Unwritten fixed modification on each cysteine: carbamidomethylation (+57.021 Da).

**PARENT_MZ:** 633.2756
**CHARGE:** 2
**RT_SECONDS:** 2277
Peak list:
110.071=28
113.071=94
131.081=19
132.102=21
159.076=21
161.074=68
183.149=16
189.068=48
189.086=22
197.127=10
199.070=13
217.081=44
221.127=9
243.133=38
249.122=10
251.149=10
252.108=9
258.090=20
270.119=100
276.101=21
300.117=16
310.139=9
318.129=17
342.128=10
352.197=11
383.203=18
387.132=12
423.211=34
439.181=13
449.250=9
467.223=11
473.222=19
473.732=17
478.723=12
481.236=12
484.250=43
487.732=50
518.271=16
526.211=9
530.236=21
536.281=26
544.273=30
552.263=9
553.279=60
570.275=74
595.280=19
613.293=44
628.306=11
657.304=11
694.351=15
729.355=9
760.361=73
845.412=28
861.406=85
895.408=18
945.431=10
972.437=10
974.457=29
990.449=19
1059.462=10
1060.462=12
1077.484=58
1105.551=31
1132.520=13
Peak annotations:
y2+	270.119
y3+	383.203
y4+	484.250
y5+	613.293
y6+	760.361
y7+	861.406
y8+	990.449
y9+	1077.484
b2+	189.068
b3+	276.101
y2-H2O+	252.108
y4-NH3+	467.223
y5-H2O+	595.280
y8-H2O+	972.437
y9-H2O+	1059.462
y9-NH3+	1060.462
y9-H2O++	530.236
b3-H2O+	258.090
b4-H2O+	387.132
a2+	161.074
internal SE-CO	189.086
internal SE-H2O	199.070
internal SE	217.081
internal TF-CO	221.127
internal TF	249.122
internal LH	251.149
internal SET-H2O	300.117
internal SET	318.129
internal TLH	352.197
internal ETLH	481.236
immonium H	110.071
Match: GMSETFETLHN
Match probability: 0.99
Modified residues: none | Formula: C53H80N14O20S | Theoretical neutral mass: 1264.5394 Da | Precursor error: -2.2 ppm | Intensity explained: 53% | From protein: Protein canopy homolog 3 (CNPY3, Q9BT09) | Species: Homo sapiens | Order not fixed by the main ion series: G1-M2, H10-N11

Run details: In terms of species, the sample is from Homo sapiens. Which fragmentation method? HCD.